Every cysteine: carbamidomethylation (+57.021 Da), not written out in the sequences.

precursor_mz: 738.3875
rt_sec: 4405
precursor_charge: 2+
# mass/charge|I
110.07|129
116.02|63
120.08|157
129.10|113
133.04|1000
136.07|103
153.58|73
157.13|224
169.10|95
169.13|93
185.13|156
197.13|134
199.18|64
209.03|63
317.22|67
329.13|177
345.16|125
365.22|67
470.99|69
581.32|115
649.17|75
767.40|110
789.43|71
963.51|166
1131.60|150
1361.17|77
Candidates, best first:
- ALCPAPVWTYGLK (90%)
Modified residues: only the fixed ones
Error: -2.6 ppm
Share of listed intensity explained: 69%
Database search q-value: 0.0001
Source protein: UDP-N-acetylmuramoyl-L-alanyl-D-glutamate--2,6-diaminopimelate ligase (murE, A0A0K2G7X0)
Residues whose order the peaks leave open: A1-L2, P4-A5, P6-V7, T9-Y10, G11-K13
Interpreted peaks: immonium C(cam) at 133.04 | a2 at 157.13 | internal CPA at 329.13 | y8 at 963.51 | b2 at 185.13 | y10 at 1131.60 | b3 at 345.16 | y5 at 581.32 | y1-H2O at 129.10 | y6 at 767.40 | immonium Y at 136.07 | internal PAPV at 365.22 | y3 at 317.22

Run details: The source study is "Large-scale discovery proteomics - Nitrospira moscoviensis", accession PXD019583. The sample is from Nitrospira moscoviensis. Experimental condition: run type: fraction series; strain: M-1; genome: NZ_CP011801.1; material: cells; medium: NOB mineral salts medium with nitrite; setting: membrane bioreactor, steady state; extract: soluble protein fraction, high pH reversed-phase fractionated; fraction: high pH fraction 7. Digestion: trypsin. Spectrometer: Q Exactive.